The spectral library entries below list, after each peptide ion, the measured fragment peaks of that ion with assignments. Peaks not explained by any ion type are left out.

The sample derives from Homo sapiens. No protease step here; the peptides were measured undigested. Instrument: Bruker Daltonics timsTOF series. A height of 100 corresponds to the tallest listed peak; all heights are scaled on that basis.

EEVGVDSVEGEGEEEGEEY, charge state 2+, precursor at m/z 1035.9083
1) [1130.4790, 100] <b11>
2) [944.4130, 85] <b9>
3) [941.3300, 68] <y8>
4) [1127.3929, 64] <y10>
5) [815.3750, 63] <b8>
6) [1256.4390, 39] <y11>
7) [797.3660, 35] <b8-H2O>
8) [1001.4440, 33] <b10>
9) [626.2260, 31] <y5>
10) [514.2480, 29] <b5>
11) [629.2750, 26] <b6>
12) [755.2700, 24] <y6>
13) [1574.6281, 23] <b15>
14) [1070.3719, 18] <y9>
15) [293.1080, 18] <y2-H2O>
16) [1445.5811, 18] <b14>
17) [1112.4540, 17] <b11-H2O>
18) [1316.5360, 17] <b13>
19) [497.1880, 17] <y4>
20) [698.2980, 14] <b7-H2O>
21) [926.4100, 13] <b9-H2O>
22) [1238.4170, 12] <y11-H2O>
23) [1109.3719, 11] <y10-H2O>
24) [1557.5750, 11] <y14>
25) [1027.4030, 10] <p-NH3 2+>
26) [445.1510, 9] <internal-EGEE>
27) [1187.5050, 9] <b12>
28) [884.3060, 9] <y7>
29) [440.1650, 9] <y3>
30) [816.3670, 8] <b8 isotope>
31) [479.1730, 7] <y4-H2O>
32) [737.2550, 7] <y6-H2O>
33) [486.2510, 7] <a5>
34) [294.1160, 6] <y2-H2O isotope>
35) [1355.4940, 6] <y12>
36) [923.3180, 6] <y8-H2O>
37) [422.1500, 6] <y3-H2O>
Confidence: secure

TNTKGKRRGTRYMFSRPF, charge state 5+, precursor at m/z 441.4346
1) [1988.0630, 100] <y16>
2) [2102.0991, 85] <y17>
3) [1741.8990, 84] <y14-NH3>
4) [2085.0879, 50] <y17-NH3>
5) [1971.0410, 50] <y16-NH3>
6) [1869.9960, 47] <y15-NH3>
7) [653.3330, 25] <y5>
8) [1758.9200, 22] <y14>
9) [1887.0129, 21] <y15>
10) [506.2660, 21] <y4>
11) [1043.0480, 18] <y17-NH3 2+>
12) [1261.6110, 13] <y10>
13) [947.4420, 12] <y7>
14) [784.3830, 11] <y6>
15) [1417.7440, 6] <y11>
16) [785.3750, 4] <y6 isotope>
17) [1533.8300, 4] <b13-NH3>
18) [263.1340, 3] <y2>
19) [402.2110, 2] <y9 3+>
20) [786.3880, 2] <y6 2nd isotope>
21) [1679.8870, 2] <b14-H2O>
22) [842.4380, 2] <y13-H2O 2+>
Confidence: secure